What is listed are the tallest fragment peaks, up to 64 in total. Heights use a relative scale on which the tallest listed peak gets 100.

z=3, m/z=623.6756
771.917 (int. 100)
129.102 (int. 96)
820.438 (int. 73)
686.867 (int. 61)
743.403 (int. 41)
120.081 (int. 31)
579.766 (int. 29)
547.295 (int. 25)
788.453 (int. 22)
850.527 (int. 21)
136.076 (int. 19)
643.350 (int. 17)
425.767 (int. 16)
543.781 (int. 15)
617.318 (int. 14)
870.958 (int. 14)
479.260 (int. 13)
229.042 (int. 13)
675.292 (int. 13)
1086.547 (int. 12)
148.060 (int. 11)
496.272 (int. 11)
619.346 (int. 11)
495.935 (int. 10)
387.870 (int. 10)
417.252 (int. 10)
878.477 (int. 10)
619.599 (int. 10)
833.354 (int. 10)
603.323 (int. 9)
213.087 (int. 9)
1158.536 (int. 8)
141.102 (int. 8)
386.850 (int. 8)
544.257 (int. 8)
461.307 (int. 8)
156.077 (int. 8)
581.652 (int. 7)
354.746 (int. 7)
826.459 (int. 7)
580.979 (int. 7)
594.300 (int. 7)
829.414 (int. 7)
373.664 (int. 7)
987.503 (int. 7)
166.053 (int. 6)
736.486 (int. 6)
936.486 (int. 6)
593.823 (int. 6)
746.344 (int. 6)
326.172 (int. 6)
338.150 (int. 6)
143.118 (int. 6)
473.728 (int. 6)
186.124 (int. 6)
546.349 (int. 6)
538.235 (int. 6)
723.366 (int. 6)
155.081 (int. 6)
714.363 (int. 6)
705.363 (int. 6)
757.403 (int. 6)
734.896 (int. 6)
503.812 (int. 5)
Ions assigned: 479.26 (y9-17^2), 496.27 (b11-17^2), 547.30 (y17^3), 580.98 (y18^3), 617.32 (y6-17), 705.36 (y7), 734.90 (y15-17^2), 743.40 (y15^2), 771.92 (y16^2), 788.45 (b16^2), 820.44 (y17^2), 870.96 (y18^2)
Rank 1: KTPGPGAQSALRALARSGM, 90%
Modified residues: none
Theoretical neutral mass: 1868.0050 Da
Precursor mass error: -0.0 ppm
Intensity explained: 34%
Cleavages seen: 6 of 18
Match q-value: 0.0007
Source protein: Small ribosomal subunit protein uS11 (RPS14, P62263)
Neutral mass: 1868.005 Da
Order not fixed by the main ion series: P5-R12, A13-R16, S17-M19

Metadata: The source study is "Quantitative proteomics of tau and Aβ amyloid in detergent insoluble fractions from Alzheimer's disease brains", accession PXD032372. Organism of origin: Homo sapiens. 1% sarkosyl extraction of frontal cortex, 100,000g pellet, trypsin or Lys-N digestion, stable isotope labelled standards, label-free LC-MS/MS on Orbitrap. Recorded for this sample: material: frontal cortex; clinical group: Alzheimer's disease. The enzyme used for digestion was Lys-N. Instrument and fragmentation method: Orbitrap Eclipse, HCD.